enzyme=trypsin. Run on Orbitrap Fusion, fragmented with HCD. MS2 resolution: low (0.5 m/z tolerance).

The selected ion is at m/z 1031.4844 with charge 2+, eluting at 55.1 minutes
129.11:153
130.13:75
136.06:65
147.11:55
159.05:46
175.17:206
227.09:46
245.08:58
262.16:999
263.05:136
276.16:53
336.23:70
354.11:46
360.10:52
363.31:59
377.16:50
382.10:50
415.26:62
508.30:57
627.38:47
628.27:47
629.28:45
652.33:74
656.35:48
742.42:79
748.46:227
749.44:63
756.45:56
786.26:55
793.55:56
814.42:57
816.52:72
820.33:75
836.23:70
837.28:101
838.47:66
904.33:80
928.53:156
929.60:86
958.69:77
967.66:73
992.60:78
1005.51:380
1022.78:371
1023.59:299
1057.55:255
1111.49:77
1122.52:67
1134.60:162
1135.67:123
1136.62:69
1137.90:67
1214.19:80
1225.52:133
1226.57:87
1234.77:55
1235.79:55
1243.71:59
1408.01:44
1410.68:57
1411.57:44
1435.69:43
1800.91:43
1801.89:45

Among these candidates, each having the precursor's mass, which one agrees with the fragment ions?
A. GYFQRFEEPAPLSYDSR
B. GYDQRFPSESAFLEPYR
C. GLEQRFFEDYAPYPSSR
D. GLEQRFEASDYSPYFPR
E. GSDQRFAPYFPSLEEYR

Choice A (GYFQRFEEPAPLSYDSR). b and y ions matched: 14 for A, 5 for B, 4 for C, 2 for D and 2 for E.

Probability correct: 99%
Fragment assignments: {"175.17": "y1", "262.16": "y2", "377.16": "y3", "627.38": "y5", "837.28": "y7", "1005.51": "y9", "1134.60": "y10", "1410.68": "y12", "652.33": "b5", "928.53": "b7", "1057.55": "b8", "1225.52": "b10", "1435.69": "b12", "1800.91": "b15", "245.08": "y2-NH3", "360.10": "y3-NH3", "820.33": "y7-NH3", "1022.78": "parent-H2O^2", "136.06": "Y immonium", "838.47": "y7 M+1", "929.60": "b7 M+1", "1135.67": "y10 M+1", "1226.57": "b10 M+1", "1411.57": "y12 M+1", "1801.89": "b15 M+1"}